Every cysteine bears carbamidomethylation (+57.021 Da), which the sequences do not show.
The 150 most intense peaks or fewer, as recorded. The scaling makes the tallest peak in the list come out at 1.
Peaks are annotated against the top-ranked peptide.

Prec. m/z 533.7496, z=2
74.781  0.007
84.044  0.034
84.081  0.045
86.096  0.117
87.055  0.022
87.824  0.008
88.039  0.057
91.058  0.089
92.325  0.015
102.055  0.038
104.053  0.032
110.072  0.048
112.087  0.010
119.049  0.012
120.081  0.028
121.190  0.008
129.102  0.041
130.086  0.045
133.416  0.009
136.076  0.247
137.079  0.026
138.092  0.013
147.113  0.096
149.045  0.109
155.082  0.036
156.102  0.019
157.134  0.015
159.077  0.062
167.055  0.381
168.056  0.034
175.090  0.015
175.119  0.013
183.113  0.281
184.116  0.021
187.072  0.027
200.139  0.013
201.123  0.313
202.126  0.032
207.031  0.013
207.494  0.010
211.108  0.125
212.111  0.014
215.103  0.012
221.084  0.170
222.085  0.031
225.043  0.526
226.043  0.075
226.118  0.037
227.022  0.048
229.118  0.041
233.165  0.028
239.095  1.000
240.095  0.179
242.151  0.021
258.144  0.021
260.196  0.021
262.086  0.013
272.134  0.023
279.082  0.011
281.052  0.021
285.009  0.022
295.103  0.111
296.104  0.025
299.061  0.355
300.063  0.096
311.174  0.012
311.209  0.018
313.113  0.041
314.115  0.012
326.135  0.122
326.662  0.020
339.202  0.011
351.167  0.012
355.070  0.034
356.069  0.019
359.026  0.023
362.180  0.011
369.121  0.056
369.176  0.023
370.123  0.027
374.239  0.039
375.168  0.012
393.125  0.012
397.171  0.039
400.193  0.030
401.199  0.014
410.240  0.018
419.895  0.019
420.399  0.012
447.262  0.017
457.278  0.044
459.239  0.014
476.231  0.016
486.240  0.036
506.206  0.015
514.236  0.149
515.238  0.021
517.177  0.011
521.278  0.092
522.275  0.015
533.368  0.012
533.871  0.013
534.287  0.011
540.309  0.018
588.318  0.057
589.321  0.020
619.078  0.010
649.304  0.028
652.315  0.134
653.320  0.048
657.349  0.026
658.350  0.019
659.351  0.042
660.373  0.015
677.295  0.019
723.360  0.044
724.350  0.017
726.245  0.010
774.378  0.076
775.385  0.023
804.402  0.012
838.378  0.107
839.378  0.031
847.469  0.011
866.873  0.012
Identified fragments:
mz,ion
147.113,y1
260.196,y2
374.239,y3
521.278,y4
652.315,y5
326.662,y5^2+
362.180,y6^2+
838.378,y7
229.118,b2
129.102,y1-H2O
130.086,y1-NH3
457.278,y4-CH4SO
588.318,y5-CH4SO
659.351,y6-CH4SO
774.378,y7-CH4SO
211.108,b2-H2O
326.135,b3-H2O
397.171,b4-H2O
102.055,a1
201.123,a2
375.168,int M(ox)NI
393.125,int MM(ox)N
506.206,int MM(ox)NI
84.044,Imm-E-H2O
84.081,Imm-K-NH3
86.096,Imm-L/I
87.055,Imm-N
88.039,Imm-D
104.053,Imm-M
202.126,a2 isotope
212.111,b2-H2O isotope
589.321,y5-CH4SO isotope
653.320,y5 isotope
775.385,y7-CH4SO isotope
839.378,y7 isotope
Rank 1: EVDAMM(ox)NIK (prob. 95%)
PTMs: oxidation on M6
Elemental formula: C43H75N11O16S2
Calculated monoisotopic mass: 1065.4835 Da
Precursor mass error: +1.1 ppm
Intensity explained: 27%
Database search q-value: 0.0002
Precursor neutral mass: 1065.485 Da
Stretches of unproven order: E1-V2

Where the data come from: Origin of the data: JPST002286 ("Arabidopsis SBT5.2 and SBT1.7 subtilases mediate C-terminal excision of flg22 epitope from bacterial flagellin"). Conditions of this sample: organism: Arabidopsis thaliana; strain: Columbia; material: native 2D gel piece of submerged culture medium; genotype: wild type; medium: B5 liquid medium with 1% sucrose; extract: in-gel Lys-C/trypsin digest. The protease here was trypsin. The mass spectrometer used was Q Exactive, with HCD as the fragmentation method.